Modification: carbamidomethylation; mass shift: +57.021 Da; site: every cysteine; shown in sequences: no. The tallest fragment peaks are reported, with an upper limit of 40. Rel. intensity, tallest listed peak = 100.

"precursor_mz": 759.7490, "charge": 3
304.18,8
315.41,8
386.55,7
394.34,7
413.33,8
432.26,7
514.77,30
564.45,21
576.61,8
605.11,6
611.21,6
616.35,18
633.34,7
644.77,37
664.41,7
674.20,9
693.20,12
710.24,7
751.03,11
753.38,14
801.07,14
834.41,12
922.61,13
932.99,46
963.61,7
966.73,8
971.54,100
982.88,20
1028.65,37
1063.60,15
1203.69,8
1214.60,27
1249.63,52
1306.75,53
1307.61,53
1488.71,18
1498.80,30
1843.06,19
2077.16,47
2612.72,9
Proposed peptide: TVIVPMDHGISVGPIPGLTDMK
Certainty: 90%
Modified residues: none | Formula: C101H169N25O30S2 | Explained intensity: 76% | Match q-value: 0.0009 | Order not fixed by the main ion series: T1-V2, P5-I10, P14-G17, L18-K22
Ion assignments: {"y9+": 971.54, "b13+": 1306.75, "b13+ M+1": 1307.61, "b12+": 1249.63, "y20+": 2077.16, "y18++": 932.99, "b13-H2O++": 644.77, "y10+": 1028.65, "y10++": 514.77, "b15-H2O+": 1498.80, "y12+": 1214.60, "y11++": 564.45, "y19++": 982.88, "b12-H2O++ or y18-H2O+++": 616.35, "b10+": 1063.60, "a9+": 922.61, "y14++ or y20+++": 693.20, "y5++": 304.18, "b4+": 413.33}

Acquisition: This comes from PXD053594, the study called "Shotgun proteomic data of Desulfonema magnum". Species of origin: Desulfonema magnum str. Montpellier. Sample conditions: material: cells; medium: 4-hydroxybenzoate; extract: whole-cell lysate, in-solution tryptic digest (shotgun). The enzyme used for digestion was trypsin. MS/MS acquired on Bruker Daltonics amaZon series. Expect fragment mass errors of up to 0.5 m/z.